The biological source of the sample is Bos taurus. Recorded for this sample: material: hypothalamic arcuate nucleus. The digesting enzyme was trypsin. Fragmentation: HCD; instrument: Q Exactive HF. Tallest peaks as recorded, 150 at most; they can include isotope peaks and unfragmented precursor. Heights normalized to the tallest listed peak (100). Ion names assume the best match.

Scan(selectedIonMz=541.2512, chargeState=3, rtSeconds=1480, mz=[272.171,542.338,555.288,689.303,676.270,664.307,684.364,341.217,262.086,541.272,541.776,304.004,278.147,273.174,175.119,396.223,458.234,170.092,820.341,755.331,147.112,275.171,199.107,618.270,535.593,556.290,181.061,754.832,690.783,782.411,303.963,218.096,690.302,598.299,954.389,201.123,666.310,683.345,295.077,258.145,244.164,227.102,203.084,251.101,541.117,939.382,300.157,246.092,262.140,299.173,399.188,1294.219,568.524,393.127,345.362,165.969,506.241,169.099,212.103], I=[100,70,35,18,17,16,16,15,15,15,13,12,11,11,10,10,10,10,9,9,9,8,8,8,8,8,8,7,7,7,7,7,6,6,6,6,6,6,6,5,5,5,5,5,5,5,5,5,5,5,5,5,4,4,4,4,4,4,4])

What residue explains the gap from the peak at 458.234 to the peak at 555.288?
Gap: 97.054 | Match: proline (P) | Residue mass: 97.053

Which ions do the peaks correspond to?
y(1) 175.119, y(4) 458.234, y(5) 555.288, y(5)++ 278.147, y(6) 683.345, y(7) 782.411, y(13)++ 754.832, b(3) 299.173, b(8) 939.382, y(6)-NH3 666.310, y(5) 13C 556.290, y(13)++ 13C 755.331

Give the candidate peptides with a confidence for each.
IGQEC[+57.0215]HDVQPPEGR
Conf.: very high

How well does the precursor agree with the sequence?
Theory gives m/z 541.2511; the error is then +0.2 ppm.

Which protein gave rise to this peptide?
Pleckstrin homology domain containing B1 (PLEKHB1, A0ABZ3NNR8), residues 153 to 166.